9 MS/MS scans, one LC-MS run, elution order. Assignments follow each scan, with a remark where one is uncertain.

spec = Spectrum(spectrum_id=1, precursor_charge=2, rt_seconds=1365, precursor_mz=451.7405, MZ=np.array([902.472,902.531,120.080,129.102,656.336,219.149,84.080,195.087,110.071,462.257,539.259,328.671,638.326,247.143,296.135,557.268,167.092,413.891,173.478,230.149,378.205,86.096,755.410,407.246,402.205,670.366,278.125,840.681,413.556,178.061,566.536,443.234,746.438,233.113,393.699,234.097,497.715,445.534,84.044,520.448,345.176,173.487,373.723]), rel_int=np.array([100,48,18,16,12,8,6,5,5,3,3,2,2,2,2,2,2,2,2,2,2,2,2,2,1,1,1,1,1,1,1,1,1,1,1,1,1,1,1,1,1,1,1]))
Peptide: FVGHTKDV 75%
Observed mass: 901.466 Da
Ions assigned:
ion	m/z
K-NH3 immonium	84.080
H immonium	110.071
F immonium	120.080
a2	219.149
y2	233.113
b2	247.143
int. GHT-H2O	278.125
int. GHT	296.135
y6^2	328.671
int. TKD	345.176
y7^2	378.205
y4	462.257
y6-H2O	638.326
y6	656.336
b6	670.366
y7	755.410
prec	902.472

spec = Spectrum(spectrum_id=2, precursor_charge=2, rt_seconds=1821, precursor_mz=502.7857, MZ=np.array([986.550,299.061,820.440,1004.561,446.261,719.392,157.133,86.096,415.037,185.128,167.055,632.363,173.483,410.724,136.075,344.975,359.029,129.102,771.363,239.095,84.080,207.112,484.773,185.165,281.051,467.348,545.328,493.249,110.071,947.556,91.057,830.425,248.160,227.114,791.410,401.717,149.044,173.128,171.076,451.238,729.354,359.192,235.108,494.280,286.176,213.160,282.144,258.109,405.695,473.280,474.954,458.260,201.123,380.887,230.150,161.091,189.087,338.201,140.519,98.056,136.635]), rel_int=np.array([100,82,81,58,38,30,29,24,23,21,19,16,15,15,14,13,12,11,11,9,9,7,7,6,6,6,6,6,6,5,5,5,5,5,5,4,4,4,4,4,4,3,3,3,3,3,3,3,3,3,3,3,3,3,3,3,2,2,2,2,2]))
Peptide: ALTSSVPTTK 98%
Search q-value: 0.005 | Protein's organism: Homo sapiens | Observed mass: 1003.557 Da | Stretches of unproven order: A1-L2, P7-T8, T9-K10
Ions assigned:
ion	m/z
K-NH3 immonium	84.080
L/I immonium	86.096
y1-H2O	129.102
a2	157.133
b2	185.128
y2-H2O	230.150
y2	248.160
b3	286.176
y8-H2O^2	401.717
y8^2	410.724
y4	446.261
y9-H2O^2	458.260
y5	545.328
y6	632.363
y7	719.392
y8	820.440
prec	1004.561

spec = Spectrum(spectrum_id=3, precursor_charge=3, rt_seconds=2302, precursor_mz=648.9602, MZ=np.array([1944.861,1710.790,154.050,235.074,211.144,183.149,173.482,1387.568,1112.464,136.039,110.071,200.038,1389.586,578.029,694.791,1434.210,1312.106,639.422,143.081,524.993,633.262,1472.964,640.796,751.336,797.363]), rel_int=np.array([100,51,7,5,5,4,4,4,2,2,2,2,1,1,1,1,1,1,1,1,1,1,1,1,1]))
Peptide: unidentified
Observed mass: 1943.859 Da

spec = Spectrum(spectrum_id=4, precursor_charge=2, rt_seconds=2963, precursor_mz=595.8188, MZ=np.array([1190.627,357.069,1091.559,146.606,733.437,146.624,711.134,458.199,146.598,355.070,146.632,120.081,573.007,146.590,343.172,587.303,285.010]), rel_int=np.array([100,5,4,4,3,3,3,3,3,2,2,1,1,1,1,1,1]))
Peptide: RADDARQLFV 60%
Observed mass: 1189.623 Da
Ions assigned:
ion	m/z
F immonium	120.081
b3	343.172
b4	458.199
prec-NH3^2	587.303
y6	733.437
prec	1190.627

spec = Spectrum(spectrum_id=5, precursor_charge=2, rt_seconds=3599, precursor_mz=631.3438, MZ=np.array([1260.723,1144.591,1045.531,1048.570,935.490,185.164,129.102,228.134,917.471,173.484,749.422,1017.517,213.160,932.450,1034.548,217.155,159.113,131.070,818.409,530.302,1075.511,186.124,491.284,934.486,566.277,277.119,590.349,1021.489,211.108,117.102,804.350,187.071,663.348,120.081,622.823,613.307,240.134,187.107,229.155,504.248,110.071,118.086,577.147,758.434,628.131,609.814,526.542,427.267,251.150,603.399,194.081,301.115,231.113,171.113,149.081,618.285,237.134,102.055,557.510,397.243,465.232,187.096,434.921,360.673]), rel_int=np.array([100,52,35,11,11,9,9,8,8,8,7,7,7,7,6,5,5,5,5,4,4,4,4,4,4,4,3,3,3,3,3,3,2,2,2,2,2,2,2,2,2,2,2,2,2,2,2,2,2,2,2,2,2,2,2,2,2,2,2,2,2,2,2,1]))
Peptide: VQFEDGQKIVV 90%
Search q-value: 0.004 | Protein's organism: Homo sapiens | Observed mass: 1260.673 Da | Stretches of unproven order: V1-Q2, F3-E4, D5-Q7
Ions assigned:
ion	m/z
E immonium	102.055
y1	118.086
F immonium	120.081
b2-NH3	211.108
y2	217.155
b2	228.134
int. DGQ	301.115
int. GQKI	427.267
b4	504.248
prec-NH3^2	622.823
y7	758.434
b7	804.350
b8	932.450
y9-NH3	1017.517
y9	1034.548
b9	1045.531
b10	1144.591

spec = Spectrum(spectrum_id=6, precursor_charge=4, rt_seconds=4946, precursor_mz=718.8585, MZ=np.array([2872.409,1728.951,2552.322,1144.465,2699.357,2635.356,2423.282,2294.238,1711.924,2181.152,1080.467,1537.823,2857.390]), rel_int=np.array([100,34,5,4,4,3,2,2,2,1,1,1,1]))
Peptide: [Acetyl]-MM[Oxidation]EELHSLDPRRQELLEARFTGVG 60%; alternatively [Acetyl]-M[Oxidation]MEELHSLDPRRQELLEARFTGVG 25%
Localization is not certain.
Protein's organism: Homo sapiens | Observed mass: 2871.405 Da
Ions assigned for the first candidate:
ion	m/z
b9-CH4SO	1080.467
b9	1144.465
y15-NH3	1711.924
y15	1728.951
y19	2181.152
y20	2294.238
y21	2423.282
y22	2552.322
y23-CH4SO	2635.356
y23	2699.357
prec	2872.409

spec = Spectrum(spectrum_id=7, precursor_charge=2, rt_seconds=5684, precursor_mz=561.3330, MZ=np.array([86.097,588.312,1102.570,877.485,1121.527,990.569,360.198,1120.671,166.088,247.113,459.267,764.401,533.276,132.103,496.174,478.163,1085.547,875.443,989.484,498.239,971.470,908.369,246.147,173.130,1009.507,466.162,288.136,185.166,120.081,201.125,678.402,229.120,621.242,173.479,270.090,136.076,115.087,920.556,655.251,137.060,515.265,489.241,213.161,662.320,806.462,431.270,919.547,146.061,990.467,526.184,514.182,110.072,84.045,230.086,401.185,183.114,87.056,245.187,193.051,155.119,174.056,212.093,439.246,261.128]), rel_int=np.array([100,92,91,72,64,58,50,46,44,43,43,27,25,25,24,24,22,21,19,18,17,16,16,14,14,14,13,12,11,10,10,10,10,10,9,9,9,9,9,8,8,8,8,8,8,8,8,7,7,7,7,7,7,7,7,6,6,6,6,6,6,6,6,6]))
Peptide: GLLHVEDIIL 40%
Observed mass: 1120.651 Da
Ions assigned:
ion	m/z
E-H2O immonium	84.045
L/I immonium	86.097
H immonium	110.072
y1	132.103
y2	245.187
b8^2	439.246
b7	764.401
b8	877.485
b9	990.569

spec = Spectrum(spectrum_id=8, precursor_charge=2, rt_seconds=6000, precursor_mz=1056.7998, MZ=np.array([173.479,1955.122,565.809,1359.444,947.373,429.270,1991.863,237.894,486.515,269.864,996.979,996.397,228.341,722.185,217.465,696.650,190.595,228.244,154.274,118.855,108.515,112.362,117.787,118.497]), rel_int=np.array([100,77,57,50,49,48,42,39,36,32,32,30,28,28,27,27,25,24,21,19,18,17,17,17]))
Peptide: no confident match
Observed mass: 2111.585 Da

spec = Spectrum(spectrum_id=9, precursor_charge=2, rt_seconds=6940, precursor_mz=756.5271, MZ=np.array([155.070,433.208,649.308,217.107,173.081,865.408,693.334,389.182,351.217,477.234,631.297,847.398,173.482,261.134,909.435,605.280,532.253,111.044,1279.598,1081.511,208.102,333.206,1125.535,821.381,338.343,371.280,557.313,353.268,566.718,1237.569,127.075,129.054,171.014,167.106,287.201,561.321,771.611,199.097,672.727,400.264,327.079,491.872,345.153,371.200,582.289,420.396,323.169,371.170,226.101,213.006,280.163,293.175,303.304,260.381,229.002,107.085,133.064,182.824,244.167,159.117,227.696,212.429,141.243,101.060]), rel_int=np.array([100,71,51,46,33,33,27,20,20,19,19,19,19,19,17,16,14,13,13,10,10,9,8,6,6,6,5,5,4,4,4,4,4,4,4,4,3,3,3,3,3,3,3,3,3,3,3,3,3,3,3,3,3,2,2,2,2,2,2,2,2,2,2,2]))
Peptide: none found
Observed mass: 1511.040 Da

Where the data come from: Organism(s): Homo sapiens. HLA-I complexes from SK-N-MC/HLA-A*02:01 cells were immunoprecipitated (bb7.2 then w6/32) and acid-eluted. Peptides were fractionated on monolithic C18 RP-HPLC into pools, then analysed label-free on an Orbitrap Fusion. Recorded for this sample: run type: fraction series; strain: SK-N-MC expressing HLA-A*02:01; material: cells; health: Ewing sarcoma; treatment: untreated; extract: HLA class I peptides (bb7.2 immunoprecipitation); fraction: 10. A protease was not used on the sample before the peptides were measured. Mass spectrometer used: Orbitrap Fusion.